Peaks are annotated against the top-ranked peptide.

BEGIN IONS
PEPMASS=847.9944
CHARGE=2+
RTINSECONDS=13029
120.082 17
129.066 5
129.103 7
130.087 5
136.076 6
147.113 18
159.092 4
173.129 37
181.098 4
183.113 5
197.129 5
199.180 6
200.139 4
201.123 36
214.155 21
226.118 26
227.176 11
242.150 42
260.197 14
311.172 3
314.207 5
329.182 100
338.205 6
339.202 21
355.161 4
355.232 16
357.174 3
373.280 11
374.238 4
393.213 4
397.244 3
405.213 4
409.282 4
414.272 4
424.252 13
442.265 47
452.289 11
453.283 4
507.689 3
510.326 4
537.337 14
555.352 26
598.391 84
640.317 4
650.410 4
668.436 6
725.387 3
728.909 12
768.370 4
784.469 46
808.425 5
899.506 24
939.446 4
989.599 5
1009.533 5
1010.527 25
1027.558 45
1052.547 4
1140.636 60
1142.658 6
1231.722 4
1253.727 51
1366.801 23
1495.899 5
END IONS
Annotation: y1 (147.113) | y2 (260.197) | y3 (373.280) | y5 (598.391) | y6 (784.469) | y7 (899.506) | y8 (1027.558) | y9 (1140.636) | y10 (1253.727) | y11 (1366.801) | b2 (201.123) | b3 (329.182) | b4 (442.265) | b5 (555.352) | b6 (668.436) | y1-H2O (129.103) | y1-NH3 (130.087) | y8-H2O (1009.533) | y8-NH3 (1010.527) | b2-H2O (183.113) | b3-H2O (311.172) | b4-H2O (424.252) | b5-H2O (537.337) | a2 (173.129) | a4 (414.272) | int(IL-CO) (199.180) | int(LQ-CO) (214.155) | int(PQ) (226.118) | int(IL) (227.176) | int(LQ) (242.150) | int(PQL) (339.202) | int(LQI) (355.232) | int(LQD) (357.174) | int(PQLL) (452.289) | immonium W (159.092)
Assignment: SLQILLQDWPQLLK (99%)
Molecular formula: C80H131N19O21
Error: -1.4 ppm
Share of listed intensity explained: 86%
Backbone bonds with an ion: 11 of 13
Protein: GON-4-like protein (GON4L, Q3T8J9)
Protein positions: 1674-1687
Protein's organism: Homo sapiens

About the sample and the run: The material is from Homo sapiens. Experimental condition: strain: LoVo. Digestion was done with trypsin. Fragmentation technique: HCD.